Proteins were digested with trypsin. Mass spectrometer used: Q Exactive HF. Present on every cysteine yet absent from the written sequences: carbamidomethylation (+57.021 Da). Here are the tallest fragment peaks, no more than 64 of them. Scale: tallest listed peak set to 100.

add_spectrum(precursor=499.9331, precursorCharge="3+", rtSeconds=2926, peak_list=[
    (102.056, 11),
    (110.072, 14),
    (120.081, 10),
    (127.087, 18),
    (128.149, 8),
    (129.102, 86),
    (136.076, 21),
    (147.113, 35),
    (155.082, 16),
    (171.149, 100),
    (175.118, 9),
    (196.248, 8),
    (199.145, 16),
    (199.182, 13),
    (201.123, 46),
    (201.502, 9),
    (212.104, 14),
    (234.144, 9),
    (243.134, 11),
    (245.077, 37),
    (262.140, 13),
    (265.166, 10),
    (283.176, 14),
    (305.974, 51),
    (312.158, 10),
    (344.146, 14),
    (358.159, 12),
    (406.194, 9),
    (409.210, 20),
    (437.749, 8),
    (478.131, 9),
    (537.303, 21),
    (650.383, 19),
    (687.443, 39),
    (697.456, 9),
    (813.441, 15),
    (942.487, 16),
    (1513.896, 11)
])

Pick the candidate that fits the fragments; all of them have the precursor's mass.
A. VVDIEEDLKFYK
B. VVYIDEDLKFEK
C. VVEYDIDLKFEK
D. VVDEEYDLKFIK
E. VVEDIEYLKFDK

E (VVEDIEYLKFDK). Matched b and y ion counts: 4 for A, 2 for B, 2 for C, 2 for D and 8 for E.

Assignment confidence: 99%
Matched peaks: 102.06 (immonium E), 120.08 (immonium F), 129.10 (y1-H2O+), 136.08 (immonium Y), 147.11 (y1+), 171.15 (a2+), 199.15 (b2+), 262.14 (y2+), 344.15 (internal VED), 358.16 (internal EDI), 406.19 (internal IEY), 409.21 (y3+), 537.30 (y4+), 650.38 (y5+), 813.44 (y6+), 942.49 (y7+)